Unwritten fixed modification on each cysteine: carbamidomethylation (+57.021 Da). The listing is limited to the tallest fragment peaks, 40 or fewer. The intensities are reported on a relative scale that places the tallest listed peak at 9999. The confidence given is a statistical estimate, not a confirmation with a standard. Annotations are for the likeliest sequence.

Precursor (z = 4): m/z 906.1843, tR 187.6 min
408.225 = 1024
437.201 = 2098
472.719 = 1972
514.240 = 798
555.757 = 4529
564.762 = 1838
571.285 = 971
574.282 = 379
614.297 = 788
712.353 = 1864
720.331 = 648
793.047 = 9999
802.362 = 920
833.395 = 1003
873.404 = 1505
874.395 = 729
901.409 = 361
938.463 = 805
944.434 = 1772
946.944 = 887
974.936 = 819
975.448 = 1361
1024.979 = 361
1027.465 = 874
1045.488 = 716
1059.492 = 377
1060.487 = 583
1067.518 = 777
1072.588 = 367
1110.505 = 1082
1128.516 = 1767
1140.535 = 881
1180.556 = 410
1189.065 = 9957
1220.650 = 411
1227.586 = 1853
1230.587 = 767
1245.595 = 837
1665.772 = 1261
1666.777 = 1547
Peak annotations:
| m/z | ion |
|---|---|
| 408.225 | y4 |
| 1067.518 | y10 |
| 1230.587 | y11 |
| 1665.772 | y15 |
| 833.395 | y15²⁺ |
| 1140.535 | y20²⁺ |
| 1189.065 | y21²⁺ |
| 793.047 | y21³⁺ |
| 802.362 | b6 |
| 873.404 | b7 |
| 437.201 | b7²⁺ |
| 944.434 | b8 |
| 472.719 | b8²⁺ |
| 1045.488 | b9 |
| 1245.595 | b11 |
| 1180.556 | y21-NH3²⁺ |
| 1027.465 | b9-H2O |
| 514.240 | b9-H2O²⁺ |
| 1128.516 | b10-H2O |
| 564.762 | b10-H2O²⁺ |
| 1227.586 | b11-H2O |
| 614.297 | b11-H2O²⁺ |
| 1666.777 | b15-CH4SO |
| 712.353 | int(PPMCLL) |
Peptide matches:
  M[Oxidation]LHFQEAATTVPPMCLLPNSHYEQVMTAFGGK 90%
Precursor mass error: +4.3 ppm
Share of listed intensity explained: 76%
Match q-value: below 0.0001
Source protein: 2-hydroxyacyl-CoA lyase 1 (Hacl1, Q9QXE0)
Protein's organism: Mus musculus
Order taken from the database: M1-E6, T10-V11, P13-L17, P18-H21, E23-A28, F29-K32

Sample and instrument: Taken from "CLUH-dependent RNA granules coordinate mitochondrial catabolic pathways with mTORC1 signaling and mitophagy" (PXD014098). Species sampled: Mus musculus. Recorded for this sample: material: primary hepatocytes; genotype: liver-specific Cluh knockout. Digested with trypsin. Measured on Q Exactive (HCD).